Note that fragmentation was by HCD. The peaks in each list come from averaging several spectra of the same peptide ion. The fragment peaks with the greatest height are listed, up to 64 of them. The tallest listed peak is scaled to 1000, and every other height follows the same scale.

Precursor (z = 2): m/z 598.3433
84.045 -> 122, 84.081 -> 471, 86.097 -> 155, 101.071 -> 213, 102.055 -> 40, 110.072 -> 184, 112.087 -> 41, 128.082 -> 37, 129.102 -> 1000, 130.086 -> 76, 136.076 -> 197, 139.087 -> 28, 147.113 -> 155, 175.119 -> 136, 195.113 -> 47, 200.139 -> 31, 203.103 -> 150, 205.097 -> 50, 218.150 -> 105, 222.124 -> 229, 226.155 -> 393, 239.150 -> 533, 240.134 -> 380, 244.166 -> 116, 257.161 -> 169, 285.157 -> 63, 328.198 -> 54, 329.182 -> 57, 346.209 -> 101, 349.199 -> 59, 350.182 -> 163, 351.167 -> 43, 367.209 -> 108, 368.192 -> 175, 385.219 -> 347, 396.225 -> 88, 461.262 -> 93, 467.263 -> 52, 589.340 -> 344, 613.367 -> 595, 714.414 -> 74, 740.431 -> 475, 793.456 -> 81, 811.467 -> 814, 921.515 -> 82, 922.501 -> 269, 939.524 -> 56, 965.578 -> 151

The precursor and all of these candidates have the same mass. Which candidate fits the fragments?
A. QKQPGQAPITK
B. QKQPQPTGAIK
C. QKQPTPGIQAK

C - QKQPTPGIQAK. b and y ions matched to peaks: 6 for A, 6 for B and 9 for C.

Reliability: 99%
Peak assignments:
84.045	imm Q-NH3
84.081	imm K-NH3
86.097	imm L/I
101.071	a1
129.102	y1-H2O
130.086	y1-NH3
147.113	y1
200.139	y2-H2O
218.150	y2
239.150	b2-H2O
240.134	b2-NH3
257.161	b2
328.198	y3-H2O
329.182	y3-NH3
346.209	y3
349.199	y7-NH3++
367.209	b3-H2O
368.192	b3-NH3
385.219	b3
396.225	PGIQ internal
461.262	y9-H2O++
467.263	PGIQA internal
589.340	p-H2O++
613.367	y6
714.414	y7
793.456	y8-H2O
811.467	y8
921.515	y9-H2O
922.501	y9-NH3
939.524	y9